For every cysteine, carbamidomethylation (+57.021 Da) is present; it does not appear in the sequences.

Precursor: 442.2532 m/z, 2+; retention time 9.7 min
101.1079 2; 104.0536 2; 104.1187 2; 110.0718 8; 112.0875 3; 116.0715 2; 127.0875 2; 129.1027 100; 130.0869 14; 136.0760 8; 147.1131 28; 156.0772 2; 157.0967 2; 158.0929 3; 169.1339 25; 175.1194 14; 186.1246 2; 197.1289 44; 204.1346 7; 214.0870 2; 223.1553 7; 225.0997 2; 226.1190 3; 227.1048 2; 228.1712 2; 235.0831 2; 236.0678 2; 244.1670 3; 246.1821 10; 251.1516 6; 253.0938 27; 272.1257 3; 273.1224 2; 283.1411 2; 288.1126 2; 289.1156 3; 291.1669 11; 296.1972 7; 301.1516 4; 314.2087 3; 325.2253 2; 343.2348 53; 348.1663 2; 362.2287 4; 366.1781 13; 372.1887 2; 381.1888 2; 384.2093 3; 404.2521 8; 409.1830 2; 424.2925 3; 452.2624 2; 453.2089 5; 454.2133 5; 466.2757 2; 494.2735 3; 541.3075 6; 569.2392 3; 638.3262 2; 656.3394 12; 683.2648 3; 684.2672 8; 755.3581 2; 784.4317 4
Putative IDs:
#1 VKDHISGK (prob. 99%)
Theoretical neutral mass: 882.4923 Da | Explained intensity: 40% | Source protein: Glycerol-3-phosphate dehydrogenase (Gpo1, Q7K569) | Residues: 263-270 | Precursor neutral mass: 882.492 Da | Order taken from the database: none
Peak annotations: 129.1027 is y1-H2O, 147.1131 is y1, 130.0869 is y1-NH3, 656.3394 is y6, 291.1669 is y3, 110.0718 is imm H, 404.2521 is y4, 204.1346 is y2, 541.3075 is y5, 784.4317 is y7, 384.2093 is y7-NH3++, 186.1246 is y2-H2O, 638.3262 is y6-H2O, 228.1712 is b2, 101.1079 is imm K

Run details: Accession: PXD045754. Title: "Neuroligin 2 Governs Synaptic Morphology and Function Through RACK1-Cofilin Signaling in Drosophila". The sample analysed here came from Drosophila melanogaster. Experimental condition: extract: affinity pull-down. Enzyme used for proteolysis: trypsin. Acquisition: HCD on Q Exactive.